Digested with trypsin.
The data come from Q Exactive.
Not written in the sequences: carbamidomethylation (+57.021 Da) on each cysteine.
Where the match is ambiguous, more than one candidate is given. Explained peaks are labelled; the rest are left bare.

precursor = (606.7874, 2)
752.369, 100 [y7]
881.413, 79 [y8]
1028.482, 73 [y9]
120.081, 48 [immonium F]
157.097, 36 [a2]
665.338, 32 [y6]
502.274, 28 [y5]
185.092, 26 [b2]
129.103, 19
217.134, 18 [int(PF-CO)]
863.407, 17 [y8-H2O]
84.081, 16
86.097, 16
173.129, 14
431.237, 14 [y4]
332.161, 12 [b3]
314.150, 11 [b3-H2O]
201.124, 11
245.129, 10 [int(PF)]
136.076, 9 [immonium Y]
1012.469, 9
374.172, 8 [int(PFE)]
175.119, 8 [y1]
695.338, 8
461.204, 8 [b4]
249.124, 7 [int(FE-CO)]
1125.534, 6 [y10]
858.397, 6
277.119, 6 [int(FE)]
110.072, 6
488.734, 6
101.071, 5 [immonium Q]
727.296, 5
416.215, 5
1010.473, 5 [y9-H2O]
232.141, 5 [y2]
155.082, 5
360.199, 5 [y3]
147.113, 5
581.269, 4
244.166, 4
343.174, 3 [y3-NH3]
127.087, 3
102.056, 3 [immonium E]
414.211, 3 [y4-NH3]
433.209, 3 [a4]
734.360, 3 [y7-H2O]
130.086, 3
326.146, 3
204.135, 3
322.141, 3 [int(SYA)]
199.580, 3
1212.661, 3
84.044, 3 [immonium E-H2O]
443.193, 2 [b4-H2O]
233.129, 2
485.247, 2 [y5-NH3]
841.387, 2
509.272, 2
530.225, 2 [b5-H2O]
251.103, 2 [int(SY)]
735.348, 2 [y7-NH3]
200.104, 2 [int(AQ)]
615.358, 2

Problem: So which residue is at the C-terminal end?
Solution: Arginine (R).

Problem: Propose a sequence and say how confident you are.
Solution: {"SPFESYAAQGR": "99%"}

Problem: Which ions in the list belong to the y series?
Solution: y1, y2, y3, y4, y5, y6, y7, y8, y9 and y10.

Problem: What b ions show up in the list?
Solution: b2, b3 and b4.

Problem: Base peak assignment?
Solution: The peak at m/z 752.369 comes from y7, that is, the last 7 residues (SYAAQGR), charge 1+.

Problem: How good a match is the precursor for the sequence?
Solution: The mass error is +2.6 ppm, as the calculated m/z is 606.7858.